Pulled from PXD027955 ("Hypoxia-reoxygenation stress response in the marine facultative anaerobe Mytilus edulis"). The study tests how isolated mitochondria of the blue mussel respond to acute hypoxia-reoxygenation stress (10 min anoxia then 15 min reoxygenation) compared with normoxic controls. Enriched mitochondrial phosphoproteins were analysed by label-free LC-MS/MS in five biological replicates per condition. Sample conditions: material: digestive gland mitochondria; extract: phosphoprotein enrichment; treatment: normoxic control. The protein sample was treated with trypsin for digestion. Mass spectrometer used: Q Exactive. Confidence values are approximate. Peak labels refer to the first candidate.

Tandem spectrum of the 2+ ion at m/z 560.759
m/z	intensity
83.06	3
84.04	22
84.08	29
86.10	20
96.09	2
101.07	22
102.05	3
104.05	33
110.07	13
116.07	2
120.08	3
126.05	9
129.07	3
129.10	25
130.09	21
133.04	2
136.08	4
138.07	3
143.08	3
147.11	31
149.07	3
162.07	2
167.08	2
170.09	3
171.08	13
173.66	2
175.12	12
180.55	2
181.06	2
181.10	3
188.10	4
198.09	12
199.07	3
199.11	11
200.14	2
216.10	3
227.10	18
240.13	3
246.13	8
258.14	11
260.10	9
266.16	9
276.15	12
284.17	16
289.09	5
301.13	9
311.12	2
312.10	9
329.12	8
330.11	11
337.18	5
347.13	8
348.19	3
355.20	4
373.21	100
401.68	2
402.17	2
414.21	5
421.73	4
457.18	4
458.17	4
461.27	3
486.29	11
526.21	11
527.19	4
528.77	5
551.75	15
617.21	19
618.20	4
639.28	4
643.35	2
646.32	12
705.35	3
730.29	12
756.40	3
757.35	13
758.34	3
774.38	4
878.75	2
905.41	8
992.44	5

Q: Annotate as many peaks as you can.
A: 84.04 imm(E-H2O), 84.08 imm(K-NH3), 86.10 imm(L/I), 101.07 a1, 102.05 imm(E), 104.05 imm(M), 129.10 y1-H2O, 130.09 y1-NH3, 133.04 imm(C(cam)), 147.11 y1, 188.10 a2, 198.09 b2-H2O, 199.07 b2-NH3, 199.11 int. PE-CO, 216.10 b2, 227.10 int. PE, 258.14 y2-H2O, 260.10 int. MQ, 276.15 y2, 289.09 int. QC[+57.0215], 329.12 b3-H2O, 330.11 b3-NH3, 347.13 b3, 355.20 y3-H2O, 373.21 y3, 402.17 int. QC[+57.0215]I, 457.18 b4-H2O, 458.17 b4-NH3, 486.29 y4, 551.75 precursor-H2O(2+), 617.21 b5-H2O, 618.20 b5-NH3, 646.32 y5, 730.29 b6-H2O, 757.35 y6-NH3, 774.38 y6, 905.41 y7, 992.44 y8

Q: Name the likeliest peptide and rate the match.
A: QSMQC[+57.0215]IPEK
ID confidence: 99%